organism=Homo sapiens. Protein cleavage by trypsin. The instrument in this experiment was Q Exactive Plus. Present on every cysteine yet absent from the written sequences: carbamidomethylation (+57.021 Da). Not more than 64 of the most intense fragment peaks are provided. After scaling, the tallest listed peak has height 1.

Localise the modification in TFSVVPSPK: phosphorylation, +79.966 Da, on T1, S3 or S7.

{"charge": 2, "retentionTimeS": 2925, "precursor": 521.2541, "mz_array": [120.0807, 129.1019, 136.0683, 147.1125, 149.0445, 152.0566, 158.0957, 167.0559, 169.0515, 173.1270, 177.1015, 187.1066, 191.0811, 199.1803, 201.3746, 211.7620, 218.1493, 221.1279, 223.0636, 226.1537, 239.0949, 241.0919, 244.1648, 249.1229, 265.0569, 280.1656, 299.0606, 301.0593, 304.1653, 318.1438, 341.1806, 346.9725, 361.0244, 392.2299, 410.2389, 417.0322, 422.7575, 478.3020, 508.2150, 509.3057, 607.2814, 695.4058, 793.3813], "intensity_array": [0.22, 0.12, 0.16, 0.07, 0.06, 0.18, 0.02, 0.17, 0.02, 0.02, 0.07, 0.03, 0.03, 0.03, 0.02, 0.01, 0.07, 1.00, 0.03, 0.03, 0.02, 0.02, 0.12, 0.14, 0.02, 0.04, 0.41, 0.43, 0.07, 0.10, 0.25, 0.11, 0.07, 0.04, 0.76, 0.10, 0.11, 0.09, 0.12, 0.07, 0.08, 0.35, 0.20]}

site: S7 | peptide: TFSVVPS(ph)PK. Fits S7, not S3: y4+ at 508.2150 and y5+ at 607.2814. It is S7, and not T1, that fits b2+ at 249.1229, y4+ at 508.2150 and y7+ at 793.3813.

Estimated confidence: 0.99
Fragment annotation: 120.0807 Imm-F; 129.1019 y1-H2O+; 147.1125 y1+; 187.1066 internal SV; 221.1279 a2+; 226.1537 y2-H2O+; 244.1648 y2+; 249.1229 b2+; 265.0569 internal PS(ph); 318.1438 b3-H2O+; 410.2389 y4-H3PO4+; 508.2150 y4+; 509.3057 y5-H3PO4+; 607.2814 y5+; 695.4058 y7-H3PO4+; 793.3813 y7+